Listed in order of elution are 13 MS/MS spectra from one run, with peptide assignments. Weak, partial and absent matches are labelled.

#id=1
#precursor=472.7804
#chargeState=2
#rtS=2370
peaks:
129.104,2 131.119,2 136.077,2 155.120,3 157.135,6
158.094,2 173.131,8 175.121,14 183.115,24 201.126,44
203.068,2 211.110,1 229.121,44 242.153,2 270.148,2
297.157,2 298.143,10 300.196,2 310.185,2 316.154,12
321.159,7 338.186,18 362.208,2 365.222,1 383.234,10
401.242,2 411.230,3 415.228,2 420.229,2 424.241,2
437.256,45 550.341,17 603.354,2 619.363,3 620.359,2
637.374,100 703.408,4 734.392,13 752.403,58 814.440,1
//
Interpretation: LQDILSQK
Assignment confidence: possible, 40%
Labelled peaks: y1-18 = 129.104, b2 = 242.153, y3 = 362.208, y6 = 703.408, y7-17 = 814.440

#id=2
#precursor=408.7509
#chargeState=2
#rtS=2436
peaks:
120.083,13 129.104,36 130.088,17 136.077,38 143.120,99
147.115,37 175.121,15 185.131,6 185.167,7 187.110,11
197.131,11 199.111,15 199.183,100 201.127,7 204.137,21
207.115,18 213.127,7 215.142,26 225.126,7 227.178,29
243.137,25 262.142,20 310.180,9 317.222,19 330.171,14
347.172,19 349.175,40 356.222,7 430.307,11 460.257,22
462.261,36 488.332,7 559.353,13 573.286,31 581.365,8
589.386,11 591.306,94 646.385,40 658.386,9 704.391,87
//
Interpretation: KEEIAVK
Assignment confidence: probable, 90%
Precursor mass error: +14.7 ppm
Labelled peaks: y1-18 = 129.104, y1-17 = 130.088, y1 = 147.115, y3 = 317.222, y4 = 430.307, y5 = 559.353

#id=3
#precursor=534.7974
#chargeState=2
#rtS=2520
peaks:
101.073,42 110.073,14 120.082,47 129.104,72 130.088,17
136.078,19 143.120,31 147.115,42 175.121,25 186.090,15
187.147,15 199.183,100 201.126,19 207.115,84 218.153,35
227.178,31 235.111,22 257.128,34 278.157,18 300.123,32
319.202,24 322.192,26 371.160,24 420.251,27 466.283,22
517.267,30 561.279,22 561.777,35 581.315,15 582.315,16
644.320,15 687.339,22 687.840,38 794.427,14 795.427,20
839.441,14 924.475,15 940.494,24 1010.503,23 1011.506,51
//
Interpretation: KTDVMAYLK
Assignment confidence: probable, 90%
Precursor mass error: +11.0 ppm
Labelled peaks: y1-18 = 129.104, y1-17 = 130.088, imm. Y = 136.078, y1 = 147.115, y7 = 839.441, y8 = 940.494

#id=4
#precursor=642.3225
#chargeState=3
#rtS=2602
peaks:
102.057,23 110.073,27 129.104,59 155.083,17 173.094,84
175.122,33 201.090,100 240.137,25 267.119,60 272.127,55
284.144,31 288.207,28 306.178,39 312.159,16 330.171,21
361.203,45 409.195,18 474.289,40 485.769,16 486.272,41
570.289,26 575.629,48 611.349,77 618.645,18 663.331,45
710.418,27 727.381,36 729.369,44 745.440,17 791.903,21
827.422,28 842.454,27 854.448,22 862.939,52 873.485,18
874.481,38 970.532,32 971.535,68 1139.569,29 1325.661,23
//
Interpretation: AEAAEKWGDEQVHIWR
Assignment confidence: confident, 99%
Precursor mass error: +11.9 ppm
Labelled peaks: imm. E = 102.057, imm. H = 110.073, a2 = 173.094, y1 = 175.122, b2 = 201.090, b3 = 272.127, y4^2+ = 306.178, y2 = 361.203, y3 = 474.289, y9^2+ = 570.289, y14^3+ = 575.629, y4 = 611.349, y15^3+ = 618.645, y10^2+ = 663.331, y5 = 710.418, y11^2+ = 727.381, y12^2+ = 791.903, y13^2+ = 827.422, y14^2+ = 862.939, y9 = 1139.569, y10 = 1325.661

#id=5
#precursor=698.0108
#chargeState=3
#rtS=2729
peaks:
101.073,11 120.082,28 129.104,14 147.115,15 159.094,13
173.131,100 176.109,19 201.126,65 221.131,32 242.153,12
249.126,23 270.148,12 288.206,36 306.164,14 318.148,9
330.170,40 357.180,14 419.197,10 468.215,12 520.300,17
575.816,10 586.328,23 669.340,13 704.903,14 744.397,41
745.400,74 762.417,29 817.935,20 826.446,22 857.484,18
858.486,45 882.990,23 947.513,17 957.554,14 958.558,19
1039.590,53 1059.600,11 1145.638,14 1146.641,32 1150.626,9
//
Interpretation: WFADKADYANQLHEDLR
Assignment confidence: possible, 60%
Labelled peaks: imm. F = 120.082, imm. W = 159.094, y2 = 288.206, a2 = 306.164, y5 = 669.340

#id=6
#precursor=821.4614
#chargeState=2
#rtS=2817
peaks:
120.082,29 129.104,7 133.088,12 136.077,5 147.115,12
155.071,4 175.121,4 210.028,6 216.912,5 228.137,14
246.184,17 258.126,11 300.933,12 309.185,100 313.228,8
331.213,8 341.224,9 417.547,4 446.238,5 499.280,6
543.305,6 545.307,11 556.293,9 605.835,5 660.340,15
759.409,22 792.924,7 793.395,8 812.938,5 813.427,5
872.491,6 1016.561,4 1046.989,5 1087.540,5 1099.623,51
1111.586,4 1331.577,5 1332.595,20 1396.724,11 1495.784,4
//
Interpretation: RANVDVASLANVADVK
Assignment confidence: probable, 90%
Precursor mass error: +14.4 ppm
Labelled peaks: y1-18 = 129.104, y1 = 147.115, y2 = 246.184, b10^2+ = 499.280, b5 = 556.293, b12^2+ = 605.835, parent-17^2+ = 812.938, b8 = 813.427, b11 = 1111.586, b14 = 1396.724, b15 = 1495.784

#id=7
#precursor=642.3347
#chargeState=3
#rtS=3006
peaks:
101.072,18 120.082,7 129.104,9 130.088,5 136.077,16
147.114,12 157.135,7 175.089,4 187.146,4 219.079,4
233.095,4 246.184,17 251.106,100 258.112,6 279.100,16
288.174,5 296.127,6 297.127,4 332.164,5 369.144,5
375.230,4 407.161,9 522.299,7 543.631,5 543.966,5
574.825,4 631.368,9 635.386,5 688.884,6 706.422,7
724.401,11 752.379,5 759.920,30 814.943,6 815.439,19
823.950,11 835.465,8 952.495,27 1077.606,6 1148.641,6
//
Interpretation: DYQAADLANKEALFEVK
Assignment confidence: confident, 99%
Precursor mass error: +12.7 ppm
Labelled peaks: imm. Q = 101.072, imm. F = 120.082, y1-18 = 129.104, y1-17 = 130.088, imm. Y = 136.077, y1 = 147.114, y2 = 246.184, a2 = 251.106, int. AAD = 258.112, b2 = 279.100, y3 = 375.230, b3 = 407.161, y4 = 522.299, y10^2+ = 574.825, y11^2+ = 631.368, y5 = 635.386, y12^2+ = 688.884, y6 = 706.422, y13^2+ = 724.401, y14^2+ = 759.920, y15-18^2+ = 814.943, y15-17^2+ = 815.439, y15^2+ = 823.950, y7 = 835.465, y9 = 1077.606, y10 = 1148.641

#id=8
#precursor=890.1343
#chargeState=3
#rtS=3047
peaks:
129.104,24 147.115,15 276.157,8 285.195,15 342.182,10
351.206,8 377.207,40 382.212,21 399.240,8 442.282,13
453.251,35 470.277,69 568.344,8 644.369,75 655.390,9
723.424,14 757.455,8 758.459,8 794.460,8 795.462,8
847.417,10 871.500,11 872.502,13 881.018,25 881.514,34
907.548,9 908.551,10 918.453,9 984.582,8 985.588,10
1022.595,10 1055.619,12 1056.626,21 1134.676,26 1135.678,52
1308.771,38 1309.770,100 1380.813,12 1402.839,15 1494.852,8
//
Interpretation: unassigned

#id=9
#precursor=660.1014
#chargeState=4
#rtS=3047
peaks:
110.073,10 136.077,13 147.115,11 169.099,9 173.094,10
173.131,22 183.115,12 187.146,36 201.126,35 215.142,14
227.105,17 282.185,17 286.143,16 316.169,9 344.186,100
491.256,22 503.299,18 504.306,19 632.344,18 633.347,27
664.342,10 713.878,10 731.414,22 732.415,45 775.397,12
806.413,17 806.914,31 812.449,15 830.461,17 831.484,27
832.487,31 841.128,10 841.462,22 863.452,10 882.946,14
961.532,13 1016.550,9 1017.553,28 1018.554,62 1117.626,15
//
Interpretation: TISPVVYLSQSANNDHLISGHGISK
Assignment confidence: possible, 60%
Labelled peaks: imm. H = 110.073, imm. Y = 136.077, y1 = 147.115, a2 = 187.146, b2 = 215.142, y15^2+ = 775.397, y17^2+ = 882.946

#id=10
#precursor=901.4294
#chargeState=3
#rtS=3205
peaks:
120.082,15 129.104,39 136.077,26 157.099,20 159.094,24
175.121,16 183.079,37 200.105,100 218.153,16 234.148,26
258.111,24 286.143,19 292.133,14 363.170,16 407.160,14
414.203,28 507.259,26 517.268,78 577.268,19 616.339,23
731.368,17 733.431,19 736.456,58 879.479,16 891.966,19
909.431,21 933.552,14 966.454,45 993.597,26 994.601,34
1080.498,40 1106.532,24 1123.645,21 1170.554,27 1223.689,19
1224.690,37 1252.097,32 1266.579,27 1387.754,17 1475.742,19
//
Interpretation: AQYGAGDSSDFKPYLEELDVPADSK
Assignment confidence: probable, 90%
Precursor mass error: +9.9 ppm
Protein match: Glucose-6-phosphate 1-dehydrogenase (zwf, A0A9Q3SY31)
Protein positions: 288-312
Labelled peaks: imm. F = 120.082, y1-18 = 129.104, imm. Y = 136.077, b2-17 = 183.079, b2 = 200.105, y2 = 234.148, b3 = 363.170, y5 = 517.268, y6 = 616.339, y7 = 731.368, y20^2+ = 1106.532, y22^2+ = 1170.554, y23^2+ = 1252.097, y13 = 1475.742
Likely also present: AGYDMWNGPYGSWGSR/2 at m/z 902.39, with y1 = 175.121, b3 = 292.133, b4 = 407.160, y8 = 909.431, y9 = 966.454, y10 = 1080.498, y11 = 1266.579

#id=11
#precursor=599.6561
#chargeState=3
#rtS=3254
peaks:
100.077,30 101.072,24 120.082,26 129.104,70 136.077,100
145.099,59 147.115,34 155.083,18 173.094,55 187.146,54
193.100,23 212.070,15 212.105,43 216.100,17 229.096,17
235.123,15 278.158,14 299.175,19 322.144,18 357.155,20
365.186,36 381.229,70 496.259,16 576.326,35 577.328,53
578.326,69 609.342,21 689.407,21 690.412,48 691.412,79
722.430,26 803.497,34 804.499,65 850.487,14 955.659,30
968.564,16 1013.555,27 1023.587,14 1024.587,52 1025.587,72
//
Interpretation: NNQISQVYQLLDPHK
Assignment confidence: confident, 99%
Precursor mass error: +13.8 ppm
Protein match: Hydrolase (KII88_04480, A0AB35FYV2)
Protein positions: 34-48
Labelled peaks: imm. Q = 101.072, y1-18 = 129.104, imm. Y = 136.077, y1 = 147.115, b2-17 = 212.070, b2 = 229.096, b3 = 357.155, y3 = 381.229, y4 = 496.259, y5 = 609.342, y6 = 722.430, y7 = 850.487, y8 = 1013.555

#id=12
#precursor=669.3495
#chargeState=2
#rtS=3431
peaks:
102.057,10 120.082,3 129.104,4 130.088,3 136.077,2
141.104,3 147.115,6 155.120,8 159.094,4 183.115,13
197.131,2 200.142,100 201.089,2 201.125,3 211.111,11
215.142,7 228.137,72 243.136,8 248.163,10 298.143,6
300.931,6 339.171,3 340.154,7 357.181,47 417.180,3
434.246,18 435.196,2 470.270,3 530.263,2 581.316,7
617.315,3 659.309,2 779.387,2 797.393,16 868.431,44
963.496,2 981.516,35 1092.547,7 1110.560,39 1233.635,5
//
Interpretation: NLEIAESFWTK
Assignment confidence: confident, 99%
Precursor mass error: +13.5 ppm
Protein match: Lactoylglutathione lyase related lyase (C122C_0951, A0A9Q3SY66)
Protein positions: 19-29
Labelled peaks: imm. E = 102.057, imm. F = 120.082, y1-18 = 129.104, y1-17 = 130.088, y1 = 147.115, imm. W = 159.094, a2 = 200.142, int. AE = 201.089, b2-17 = 211.111, int. LE-28 = 215.142, b2 = 228.137, int. LE = 243.136, y2 = 248.163, b3-18 = 339.171, b3-17 = 340.154, b3 = 357.181, y3 = 434.246, int. AESF = 435.196, b4 = 470.270, y4 = 581.316, y6-18 = 779.387, y6 = 797.393, y7 = 868.431, y8 = 981.516, y9-18 = 1092.547, y9 = 1110.560

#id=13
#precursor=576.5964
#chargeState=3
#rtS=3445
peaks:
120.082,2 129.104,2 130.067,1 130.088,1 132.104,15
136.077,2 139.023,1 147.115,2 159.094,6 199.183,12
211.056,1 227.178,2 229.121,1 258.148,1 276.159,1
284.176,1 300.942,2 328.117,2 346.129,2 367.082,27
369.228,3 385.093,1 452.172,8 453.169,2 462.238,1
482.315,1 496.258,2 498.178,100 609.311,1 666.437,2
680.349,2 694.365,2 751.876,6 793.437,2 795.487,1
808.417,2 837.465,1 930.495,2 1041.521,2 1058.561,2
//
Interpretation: SDYM(+15.99)LWSFWPDHK
Assignment confidence: probable, 90%
Precursor mass error: +12.9 ppm
Labelled peaks: imm. F = 120.082, y1-17 = 130.088, imm. Y = 136.077, y1 = 147.115, imm. W = 159.094, y2 = 284.176, y4 = 496.258

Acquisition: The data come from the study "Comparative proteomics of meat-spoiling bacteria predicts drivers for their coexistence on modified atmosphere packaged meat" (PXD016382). Sample conditions: material: bacterial cells; medium: meat simulation medium; time: exponential growth phase. Proteins were proteolysed with trypsin. MS/MS on Q Exactive HF-X, fragmentation by HCD.